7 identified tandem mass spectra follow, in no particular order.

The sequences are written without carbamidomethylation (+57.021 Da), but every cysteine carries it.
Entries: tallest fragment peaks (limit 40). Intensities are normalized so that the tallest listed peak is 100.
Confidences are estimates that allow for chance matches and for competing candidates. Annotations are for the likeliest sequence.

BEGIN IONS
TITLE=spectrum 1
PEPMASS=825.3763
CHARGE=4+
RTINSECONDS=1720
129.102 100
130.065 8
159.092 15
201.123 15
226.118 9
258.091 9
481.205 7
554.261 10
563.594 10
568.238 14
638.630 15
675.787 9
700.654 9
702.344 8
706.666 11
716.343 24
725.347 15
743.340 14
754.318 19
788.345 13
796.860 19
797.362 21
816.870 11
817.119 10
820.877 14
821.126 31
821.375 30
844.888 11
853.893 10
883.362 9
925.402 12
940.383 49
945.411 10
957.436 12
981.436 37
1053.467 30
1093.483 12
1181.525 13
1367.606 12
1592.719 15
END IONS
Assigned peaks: y4 481.205, y5 568.238, y6 754.318, y7 883.362, y8 940.383, y9 1053.467, y10 1181.525, y11 1367.606, y13 1592.719, y13²⁺ 796.860, y15²⁺ 925.402, y25³⁺ 981.436, b13²⁺ 725.347, b15²⁺ 853.893, b18³⁺ 706.666, y1-H2O 129.102, y11-NH3²⁺ 675.787, y13-NH3²⁺ 788.345, b13-H2O²⁺ 716.343, b15-H2O²⁺ 844.888, b17-H2O²⁺ 957.436, a2 201.123, parent-H2O⁴⁺ 820.877, parent-NH3⁴⁺ 821.126, PQ internal 226.118, PC internal 258.091, W immonium 159.092, y13²⁺ iso1 797.362, parent-NH3⁴⁺ iso1 821.375
Peptide: EVKPASTRPCADHPCPQWQLGEWSSCSK
Est. probability: 90%
Could also be: nothing close
Matched intensity: 84%

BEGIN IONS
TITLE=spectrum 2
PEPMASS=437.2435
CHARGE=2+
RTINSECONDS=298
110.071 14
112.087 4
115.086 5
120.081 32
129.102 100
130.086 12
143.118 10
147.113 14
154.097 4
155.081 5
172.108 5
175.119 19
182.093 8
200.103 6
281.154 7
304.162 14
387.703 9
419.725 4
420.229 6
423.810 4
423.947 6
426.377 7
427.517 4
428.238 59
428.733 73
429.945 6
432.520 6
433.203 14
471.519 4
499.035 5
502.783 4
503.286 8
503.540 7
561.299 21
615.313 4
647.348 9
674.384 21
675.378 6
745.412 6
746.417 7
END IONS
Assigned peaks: y1 175.119, y2 304.162, y3 433.203, y4 561.299, y4²⁺ 281.154, y5 674.384, b2 200.103, b2-H2O 182.093, a2 172.108, parent-H2O²⁺ 428.238, parent-NH3²⁺ 428.733, R-NH3 immonium 112.087
Peptide: QAIKEER
Est. probability: 99%
Could also be: nothing close
Matched intensity: 45%

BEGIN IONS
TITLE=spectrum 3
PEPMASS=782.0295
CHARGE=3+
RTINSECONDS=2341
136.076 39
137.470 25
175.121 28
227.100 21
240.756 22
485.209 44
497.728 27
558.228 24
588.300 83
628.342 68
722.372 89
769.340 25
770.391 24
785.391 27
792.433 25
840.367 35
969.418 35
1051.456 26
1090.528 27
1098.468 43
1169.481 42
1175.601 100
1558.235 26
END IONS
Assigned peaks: y6 722.372, y10 1175.601, y10²⁺ 588.300, b5 558.228, b7 769.340, b8 840.367, b9 969.418, b9²⁺ 485.209, b10 1098.468, b11 1169.481, Y immonium 136.076
Peptide: GFHTDPNAEEAPENLPYLSDK
Est. probability: 90%
Could also be: nothing close
Matched intensity: 62%

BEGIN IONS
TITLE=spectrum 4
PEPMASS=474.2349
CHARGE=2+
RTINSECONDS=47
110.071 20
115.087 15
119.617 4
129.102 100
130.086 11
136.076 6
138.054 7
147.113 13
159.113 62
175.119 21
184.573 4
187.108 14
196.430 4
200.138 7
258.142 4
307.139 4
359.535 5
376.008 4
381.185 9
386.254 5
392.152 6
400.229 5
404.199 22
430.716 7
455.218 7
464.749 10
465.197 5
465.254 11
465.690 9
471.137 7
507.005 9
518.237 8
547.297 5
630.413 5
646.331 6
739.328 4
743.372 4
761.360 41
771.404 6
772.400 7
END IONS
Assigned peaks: y1 147.113, y2 307.139, y3 404.199, y4 518.237, y5 646.331, y6 761.360, y6²⁺ 381.185, y7²⁺ 430.716, b2 187.108, y1-H2O 129.102, y1-NH3 130.086, a2 159.113
Peptide: SVDKNPCK
Est. probability: 99%
Could also be: nothing close
Matched intensity: 59%

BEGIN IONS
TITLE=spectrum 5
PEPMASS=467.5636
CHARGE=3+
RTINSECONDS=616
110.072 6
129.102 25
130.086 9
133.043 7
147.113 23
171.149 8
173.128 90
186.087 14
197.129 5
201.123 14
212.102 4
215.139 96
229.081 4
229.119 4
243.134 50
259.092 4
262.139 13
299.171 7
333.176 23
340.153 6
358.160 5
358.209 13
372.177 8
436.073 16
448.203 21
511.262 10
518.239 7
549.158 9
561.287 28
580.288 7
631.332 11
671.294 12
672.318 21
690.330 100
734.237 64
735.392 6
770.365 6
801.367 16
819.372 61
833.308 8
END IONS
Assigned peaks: y1 147.113, y3 358.209, y4 518.239, b5 511.262, b6 671.294, b7 770.365, y1-H2O 129.102, y1-NH3 130.086, C(cam) immonium 133.043
Peptide: ARPADCVLCPNK
Est. probability: 90%
Could also be: nothing close
Matched intensity: 13%

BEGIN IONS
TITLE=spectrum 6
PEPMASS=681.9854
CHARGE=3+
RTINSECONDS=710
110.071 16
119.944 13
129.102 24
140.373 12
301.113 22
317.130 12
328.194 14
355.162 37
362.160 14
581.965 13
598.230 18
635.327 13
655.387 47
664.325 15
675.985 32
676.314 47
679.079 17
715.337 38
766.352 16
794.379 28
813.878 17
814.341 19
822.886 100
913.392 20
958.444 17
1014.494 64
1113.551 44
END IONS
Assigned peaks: y6 655.387, y6²⁺ 328.194, y9 1014.494, y10 1113.551, y12²⁺ 635.327, y13²⁺ 715.337, y15²⁺ 794.379, y16²⁺ 822.886, y19²⁺ 958.444, b3 301.113, y1-H2O 129.102, y16-H2O²⁺ 813.878, b10-H2O 913.392, parent-H2O³⁺ 675.985, parent-NH3³⁺ 676.314
Peptide: QGDVGGTCGVVDDEPRPTGK
Est. probability: 90%
Could also be: nothing close
Matched intensity: 72%

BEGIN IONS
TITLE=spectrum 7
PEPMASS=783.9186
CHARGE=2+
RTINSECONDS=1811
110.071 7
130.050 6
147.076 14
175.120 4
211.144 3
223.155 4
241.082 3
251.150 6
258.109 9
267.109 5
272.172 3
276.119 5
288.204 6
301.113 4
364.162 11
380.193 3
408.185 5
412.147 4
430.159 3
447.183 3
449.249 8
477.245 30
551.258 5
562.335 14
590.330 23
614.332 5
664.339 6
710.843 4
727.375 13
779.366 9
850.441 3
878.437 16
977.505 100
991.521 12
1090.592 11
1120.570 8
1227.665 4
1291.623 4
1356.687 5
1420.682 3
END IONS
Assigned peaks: y1 175.120, y2 288.204, y8 977.505, y9 1090.592, y10²⁺ 614.332, y11 1356.687, y12²⁺ 727.375, b2 211.144, b4 477.245, b5 590.330, a4 449.249, a5 562.335, HI-CO internal 223.155, HI internal 251.150, EH internal 267.109, PEH internal 364.162, EHI internal 380.193, H immonium 110.071
Peptide: IPEHIPQYTAELR
Est. probability: 99%
Could also be: nothing close
Matched intensity: 66%

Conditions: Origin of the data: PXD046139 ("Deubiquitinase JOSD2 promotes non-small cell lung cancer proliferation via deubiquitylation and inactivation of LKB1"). The analysed material came from Homo sapiens. The study asks how the deubiquitinase JOSD2 promotes non-small cell lung cancer growth, and it identifies LKB1 as a substrate whose kinase activity JOSD2 suppresses. The digesting enzyme was trypsin. The measurements used Q Exactive Plus as the mass spectrometer and HCD for fragmentation.